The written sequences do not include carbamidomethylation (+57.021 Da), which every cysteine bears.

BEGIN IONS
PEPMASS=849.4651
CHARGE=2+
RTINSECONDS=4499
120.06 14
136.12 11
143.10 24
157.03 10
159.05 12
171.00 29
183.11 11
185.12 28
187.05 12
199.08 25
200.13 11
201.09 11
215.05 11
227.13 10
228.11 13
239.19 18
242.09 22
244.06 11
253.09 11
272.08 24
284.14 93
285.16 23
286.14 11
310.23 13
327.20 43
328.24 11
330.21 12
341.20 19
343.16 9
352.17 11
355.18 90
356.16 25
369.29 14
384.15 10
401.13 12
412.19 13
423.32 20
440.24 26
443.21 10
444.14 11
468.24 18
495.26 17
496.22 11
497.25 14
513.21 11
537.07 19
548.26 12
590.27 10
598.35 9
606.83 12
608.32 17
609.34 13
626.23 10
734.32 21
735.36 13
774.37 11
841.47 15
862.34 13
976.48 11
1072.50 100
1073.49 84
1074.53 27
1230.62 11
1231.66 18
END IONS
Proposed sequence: GLLALGTPLQWFESR[+10.0083]
Estimated confidence: firm
Modifications: a heavy SILAC label on R15 | Monoisotopic mass: 1696.9176 Da | Precursor mass error: -1.2 ppm | Backbone bonds with an ion: 11 of 14 | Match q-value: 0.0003 | Neutral mass: 1696.916 Da
Peak assignments: {"120.06": "imm F", "143.10": "a2", "159.05": "imm W", "171.00": "b2", "185.12": "y1", "272.08": "y2", "284.14": "b3", "327.20": "a4", "355.18": "b4", "356.16": "b4 iso1", "384.15": "y3-NH3", "401.13": "y3", "440.24": "a5", "468.24": "b5", "497.25": "a6", "548.26": "y4", "598.35": "a7", "608.32": "b7-H2O", "626.23": "b7", "734.32": "y5", "735.36": "y5 iso1", "862.34": "y6", "1072.50": "y8", "1073.49": "y8 iso1", "1230.62": "y10"}

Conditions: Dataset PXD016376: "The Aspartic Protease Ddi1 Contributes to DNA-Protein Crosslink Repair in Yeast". The sample was prepared from Saccharomyces cerevisiae. The proteins were cleaved with trypsin. Fragmentation: HCD; instrument: Orbitrap Fusion. Fragment masses are of low resolution, good to about 0.5 m/z.